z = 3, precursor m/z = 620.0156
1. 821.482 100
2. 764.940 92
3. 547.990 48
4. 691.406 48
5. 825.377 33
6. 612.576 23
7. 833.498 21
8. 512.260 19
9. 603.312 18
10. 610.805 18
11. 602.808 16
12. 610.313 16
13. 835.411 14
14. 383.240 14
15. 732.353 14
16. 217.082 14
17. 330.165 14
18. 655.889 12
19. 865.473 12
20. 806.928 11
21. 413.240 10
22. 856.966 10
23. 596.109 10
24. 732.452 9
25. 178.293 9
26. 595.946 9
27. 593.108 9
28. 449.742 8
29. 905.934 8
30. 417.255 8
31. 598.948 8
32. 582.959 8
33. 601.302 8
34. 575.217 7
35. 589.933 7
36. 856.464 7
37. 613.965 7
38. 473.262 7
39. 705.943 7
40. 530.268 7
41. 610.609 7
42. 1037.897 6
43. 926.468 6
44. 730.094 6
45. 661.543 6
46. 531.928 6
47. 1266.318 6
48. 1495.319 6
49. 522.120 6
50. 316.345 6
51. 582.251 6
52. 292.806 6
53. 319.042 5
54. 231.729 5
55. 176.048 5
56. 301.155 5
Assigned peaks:
* 383.240 = y3
* 732.452 = y6
* 833.498 = y7
* 417.255 = y7 2+
* 655.889 = y11 2+
* 691.406 = y12 2+
* 764.940 = y13 2+
* 821.482 = y14 2+
* 547.990 = y14 3+
* 217.082 = b2
* 330.165 = b3
* 926.468 = b8
* 806.928 = b14 2+
* 856.464 = b15 2+
* 473.262 = int. VHHV
* 856.966 = b15 2+ iso1
Proposed sequence: SELFAQHIVTIVHHVK (0.99)
Mods: none
Formula: C86H136N24O22
Monoisotopic mass: 1857.0261 Da
Bond coverage: 10 of 15
Protein match: Thyroid hormone receptor-associated protein 3 (Thrap3, Q569Z6)
Protein positions: 621-636
Protein's organism: Mus musculus
Measured neutral mass: 1857.025 Da
Residues whose order the peaks leave open: S1-E2, Q6-I8, I11-H13

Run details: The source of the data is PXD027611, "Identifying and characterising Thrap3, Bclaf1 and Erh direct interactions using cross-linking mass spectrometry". The sample was prepared from Mus musculus. Experimental condition: strain: mouse embryonic stem cells; material: nuclear extract; treatment: DSSO cross-linking; extract: anti-ARID1A immunoprecipitation, high-pH reversed-phase fractionated. Protease for the digest: trypsin. Fragmentation was carried out by CID, with Orbitrap Fusion Lumos as the instrument.